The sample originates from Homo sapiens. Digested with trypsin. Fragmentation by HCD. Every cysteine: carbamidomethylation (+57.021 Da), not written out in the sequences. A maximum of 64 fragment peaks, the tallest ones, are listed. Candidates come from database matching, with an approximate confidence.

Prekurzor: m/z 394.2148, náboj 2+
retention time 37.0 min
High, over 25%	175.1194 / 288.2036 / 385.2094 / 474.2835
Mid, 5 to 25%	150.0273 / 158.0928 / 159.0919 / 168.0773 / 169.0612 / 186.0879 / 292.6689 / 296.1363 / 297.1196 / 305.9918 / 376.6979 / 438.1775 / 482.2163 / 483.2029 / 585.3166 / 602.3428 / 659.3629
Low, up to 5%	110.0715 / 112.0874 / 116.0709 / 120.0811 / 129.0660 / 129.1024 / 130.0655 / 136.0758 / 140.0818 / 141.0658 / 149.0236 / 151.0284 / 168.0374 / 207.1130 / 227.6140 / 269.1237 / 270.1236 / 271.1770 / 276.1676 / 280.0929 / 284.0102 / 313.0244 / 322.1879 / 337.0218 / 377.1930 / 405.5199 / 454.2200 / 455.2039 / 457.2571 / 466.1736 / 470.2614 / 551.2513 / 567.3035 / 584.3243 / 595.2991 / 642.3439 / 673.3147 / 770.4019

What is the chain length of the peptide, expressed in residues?
Peptide length = 6 residues.

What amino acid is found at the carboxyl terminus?
R, arginine.

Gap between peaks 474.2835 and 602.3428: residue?
The two peaks differ by 128.0593; this matches glutamine (Q), residue mass 128.0586.

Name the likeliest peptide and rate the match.
QGQWLR (very strong)

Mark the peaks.
385.2094 = p-H2O++, 175.1194 = y1, 288.2036 = y2, 474.2835 = y3, 297.1196 = b3-NH3, 602.3428 = y4, 159.0919 = immonium W, 659.3629 = y5, 168.0773 = b2-H2O, 169.0612 = b2-NH3, 585.3166 = y4-NH3, 186.0879 = b2, 483.2029 = b4-NH3, 158.0928 = a2, 296.1363 = b3-H2O, 482.2163 = b4-H2O, 595.2991 = b5-H2O, 271.1770 = y2-NH3, 457.2571 = y3-NH3, 642.3439 = y5-NH3, 112.0874 = immonium R-NH3

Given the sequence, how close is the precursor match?
A theoretical m/z of 394.2141 puts the error at +1.7 ppm.

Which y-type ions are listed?
y1, y2, y3, y4 and y5.

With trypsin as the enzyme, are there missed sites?
No, none.

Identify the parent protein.
Phosphorylase b kinase regulatory subunit alpha, liver isoform (PHKA2, P46019), residues 1064 to 1069.